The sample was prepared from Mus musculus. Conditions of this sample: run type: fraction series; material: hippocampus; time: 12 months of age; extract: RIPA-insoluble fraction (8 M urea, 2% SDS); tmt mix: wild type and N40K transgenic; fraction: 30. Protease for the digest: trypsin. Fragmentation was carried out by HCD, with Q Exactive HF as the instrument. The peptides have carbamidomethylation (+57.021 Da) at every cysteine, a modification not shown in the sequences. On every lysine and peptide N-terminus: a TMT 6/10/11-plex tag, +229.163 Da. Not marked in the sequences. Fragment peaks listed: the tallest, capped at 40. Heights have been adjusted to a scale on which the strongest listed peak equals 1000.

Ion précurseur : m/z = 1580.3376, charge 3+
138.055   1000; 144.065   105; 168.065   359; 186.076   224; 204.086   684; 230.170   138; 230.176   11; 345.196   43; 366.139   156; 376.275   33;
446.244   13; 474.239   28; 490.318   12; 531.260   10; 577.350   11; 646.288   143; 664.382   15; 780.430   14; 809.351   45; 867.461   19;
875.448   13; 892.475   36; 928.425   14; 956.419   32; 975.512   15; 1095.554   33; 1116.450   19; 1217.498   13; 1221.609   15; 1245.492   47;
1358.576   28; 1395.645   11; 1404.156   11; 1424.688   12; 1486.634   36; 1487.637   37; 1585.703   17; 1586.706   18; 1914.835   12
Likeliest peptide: no confident match